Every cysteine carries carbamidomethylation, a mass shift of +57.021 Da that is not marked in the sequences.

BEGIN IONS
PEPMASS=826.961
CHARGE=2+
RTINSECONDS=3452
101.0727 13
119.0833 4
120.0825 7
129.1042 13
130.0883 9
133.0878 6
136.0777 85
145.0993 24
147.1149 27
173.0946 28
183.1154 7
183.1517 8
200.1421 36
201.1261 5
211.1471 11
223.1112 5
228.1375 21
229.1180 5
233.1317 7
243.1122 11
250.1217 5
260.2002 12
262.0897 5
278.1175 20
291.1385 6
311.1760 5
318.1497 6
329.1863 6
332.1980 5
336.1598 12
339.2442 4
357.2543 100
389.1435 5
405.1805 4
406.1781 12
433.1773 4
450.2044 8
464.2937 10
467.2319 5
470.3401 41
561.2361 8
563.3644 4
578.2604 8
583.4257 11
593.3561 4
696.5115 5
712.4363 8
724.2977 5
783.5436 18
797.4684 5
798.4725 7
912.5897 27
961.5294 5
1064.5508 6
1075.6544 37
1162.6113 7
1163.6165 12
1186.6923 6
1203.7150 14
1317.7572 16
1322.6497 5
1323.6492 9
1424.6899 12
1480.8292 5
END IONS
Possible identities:
  TAYNQYESLILPLK (prob. 99%)
Modifications: none | Formula: C77H121N17O23 | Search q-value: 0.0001 | Protein: Oleate hydratase (CKN69_12290, A0A7Z8G3I6) | Taxon: Carnobacterium divergens | Precursor neutral mass: 1651.907 Da | Order not fixed by the main ion series: T1-A2
Labelled peaks: 357.2543: y3+; 136.0777: Imm-Y; 470.3401: y4+; 1075.6544: y9+; 173.0946: b2+; 912.5897: y8+; 147.1149: y1+; 145.0993: a2+; 278.1175: int. YN; 783.5436: y7+; 1317.7572: y11+; 1203.7150: y10+; 101.0727: Imm-Q; 129.1042: y1-H2O+; 260.2002: y2+; 406.1781: int. YNQ; 336.1598: b3+; 243.1122: int. NQ; 211.1471: int. LP; 583.4257: y5+; 130.0883: y1-NH3+; 578.2604: b5+; 183.1517: int. LP-CO; 450.2044: b4+; 561.2361: b5-NH3+; 183.1154: int. SL-H2O; 318.1497: b3-H2O+; 1186.6923: y10-NH3+; 201.1261: int. SL; 1480.8292: y12+; 250.1217: int. YN-CO; 696.5115: y6+; 724.2977: b6-NH3+; 593.3561: y10-H2O++; 433.1773: b4-NH3+; 339.2442: y3-H2O+
Probable second peptide in the scan: NLTCSNYSFVGFLK, charge 2, m/z 825.42; its peaks: 228.1375: b2+; 329.1863: b3+; 464.2937: y4+; 563.3644: y5+; 797.4684: y7+

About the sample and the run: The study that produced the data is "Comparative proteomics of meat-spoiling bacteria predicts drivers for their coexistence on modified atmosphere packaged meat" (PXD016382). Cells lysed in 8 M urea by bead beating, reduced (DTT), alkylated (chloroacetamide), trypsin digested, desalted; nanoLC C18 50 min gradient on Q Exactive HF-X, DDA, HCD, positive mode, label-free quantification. The proteins underwent trypsin digestion. The mass spectrometer used was Q Exactive HF-X, with HCD as the fragmentation method.